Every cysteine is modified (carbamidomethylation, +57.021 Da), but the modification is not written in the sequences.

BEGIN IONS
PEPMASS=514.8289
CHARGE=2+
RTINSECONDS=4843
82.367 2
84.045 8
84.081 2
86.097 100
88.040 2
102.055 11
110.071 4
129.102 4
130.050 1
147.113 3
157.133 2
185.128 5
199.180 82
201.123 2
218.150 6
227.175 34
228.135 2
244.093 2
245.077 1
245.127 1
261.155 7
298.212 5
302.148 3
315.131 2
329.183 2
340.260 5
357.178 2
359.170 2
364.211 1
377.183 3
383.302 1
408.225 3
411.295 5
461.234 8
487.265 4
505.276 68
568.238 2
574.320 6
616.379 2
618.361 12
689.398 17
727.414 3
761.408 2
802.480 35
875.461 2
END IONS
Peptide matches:
* LILAIPFGGK: 0.99
Elemental formula: C51H85N11O11
Calculated mass: 1027.6430 Da
Precursor mass error: +0.2 ppm
Bond coverage: 7 of 9
Peaks accounted for: 84.081 = imm K-NH3, 86.097 = imm L/I, 129.102 = y1-H2O, 147.113 = y1, 157.133 = int. LA-CO, 185.128 = int. LA, 199.180 = a2, 227.175 = b2, 245.127 = int. PF, 261.155 = y3, 298.212 = int. ILA, 302.148 = int. PFG, 340.260 = b3, 359.170 = int. PFGG, 383.302 = a4, 408.225 = y4, 411.295 = b4, 505.276 = y5, 618.361 = y6, 689.398 = y7, 802.480 = y8

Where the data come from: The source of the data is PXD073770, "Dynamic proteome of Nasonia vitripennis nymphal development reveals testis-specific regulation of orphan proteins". The sample was taken from Nasonia vitripennis. Digested with trypsin. Instrument for these spectra: Q Exactive HF.